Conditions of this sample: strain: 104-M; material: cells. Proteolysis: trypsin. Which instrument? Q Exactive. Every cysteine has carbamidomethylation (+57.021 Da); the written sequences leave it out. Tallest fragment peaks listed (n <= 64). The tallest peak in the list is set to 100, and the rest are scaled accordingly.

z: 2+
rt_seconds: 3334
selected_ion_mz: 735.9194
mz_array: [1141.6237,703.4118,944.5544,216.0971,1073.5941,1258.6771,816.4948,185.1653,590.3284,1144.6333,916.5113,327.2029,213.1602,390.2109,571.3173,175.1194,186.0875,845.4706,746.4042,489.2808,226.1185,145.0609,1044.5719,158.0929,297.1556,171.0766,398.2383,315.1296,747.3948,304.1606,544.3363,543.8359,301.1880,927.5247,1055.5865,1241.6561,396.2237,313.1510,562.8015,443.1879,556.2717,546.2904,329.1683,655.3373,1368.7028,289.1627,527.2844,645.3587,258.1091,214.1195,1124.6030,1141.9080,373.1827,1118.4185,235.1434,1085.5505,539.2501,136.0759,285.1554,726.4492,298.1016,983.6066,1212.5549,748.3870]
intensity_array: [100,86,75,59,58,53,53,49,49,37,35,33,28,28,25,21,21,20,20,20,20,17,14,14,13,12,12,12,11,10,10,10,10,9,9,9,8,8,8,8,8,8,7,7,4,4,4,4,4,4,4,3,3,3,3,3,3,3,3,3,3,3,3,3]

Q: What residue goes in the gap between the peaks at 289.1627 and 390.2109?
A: The residue matching the gap of 101.0482 is threonine (T), residue mass 101.0477.

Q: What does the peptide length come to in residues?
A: The peptide has 13 residues.

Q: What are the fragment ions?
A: 175.1194 y1 +R, 289.1627 y2 +N, 390.2109 y3 +T, 489.2808 y4 +V, 590.3284 y5 +T, 703.4118 y6 +L, 816.4948 y7 +I, 944.5544 y8 +Q, 1073.5941 y9 +E, 1144.6333 y10 +A, 1258.6771 y11 +N, 213.1602 b2 +LV, 327.2029 b3 +N, 398.2383 b4 +A, 527.2844 b5 +E, 655.3373 b6 +Q, 158.0929 y1-NH3, 373.1827 y3-NH3, 927.5247 y8-NH3, 1055.5865 y9-H2O, 1241.6561 y11-NH3, 185.1653 a2, 186.0875 int. NA, 214.1195 int. VN, 258.1091 int. EQ, 285.1554 int. VNA, 315.1296 int. NAE, 443.1879 int. NAEQ

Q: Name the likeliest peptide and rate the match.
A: LVNAEQILTVTNR 99%
Probably co-isolated: SGALPQAVTVLEER (2+, m/z 735.40): 145.0609 b2, 216.0971 b3, 304.1606 y2, 546.2904 y4, 645.3587 y5, 746.4042 y6, 845.4706 y7, 916.5113 y8, 1044.5719 y9, 1141.6237 y10